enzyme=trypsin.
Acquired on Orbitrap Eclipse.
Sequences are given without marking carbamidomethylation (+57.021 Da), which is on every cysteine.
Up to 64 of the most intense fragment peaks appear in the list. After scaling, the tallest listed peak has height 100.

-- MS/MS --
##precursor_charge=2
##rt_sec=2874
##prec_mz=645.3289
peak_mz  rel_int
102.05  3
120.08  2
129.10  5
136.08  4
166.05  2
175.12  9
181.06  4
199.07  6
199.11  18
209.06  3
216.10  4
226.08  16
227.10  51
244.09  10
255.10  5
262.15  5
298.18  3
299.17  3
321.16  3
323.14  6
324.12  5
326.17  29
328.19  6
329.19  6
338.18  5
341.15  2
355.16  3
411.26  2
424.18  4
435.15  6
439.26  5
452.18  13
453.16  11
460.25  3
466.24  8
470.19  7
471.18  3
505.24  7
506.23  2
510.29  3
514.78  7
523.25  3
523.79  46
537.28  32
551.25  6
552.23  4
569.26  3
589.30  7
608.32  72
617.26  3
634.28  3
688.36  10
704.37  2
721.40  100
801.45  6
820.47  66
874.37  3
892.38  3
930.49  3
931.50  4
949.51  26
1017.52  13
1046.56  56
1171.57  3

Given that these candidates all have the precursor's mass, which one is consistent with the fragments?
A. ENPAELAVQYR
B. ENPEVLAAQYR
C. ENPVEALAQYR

Option B: ENPEVLAAQYR.

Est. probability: 99%
Peak labels:
a1	102.05
Imm-Y	136.08
y1	175.12
PE-CO internal	199.11
a2	216.10
b2-H2O	226.08
PE internal	227.10
b2	244.09
y2-NH3	321.16
b3-H2O	323.14
b3-NH3	324.12
PEV internal	326.17
y2	338.18
b3	341.15
PEVL internal	439.26
b4-H2O	452.18
b4-NH3	453.16
y3	466.24
b4	470.19
PEVLA internal	510.29
y9-H2O++	514.78
y9++	523.79
y4	537.28
b5-H2O	551.25
b5-NH3	552.23
b5	569.26
y5	608.32
y6-NH3	704.37
y6	721.40
y7	820.47
y8-H2O	931.50
y8	949.51
y9	1046.56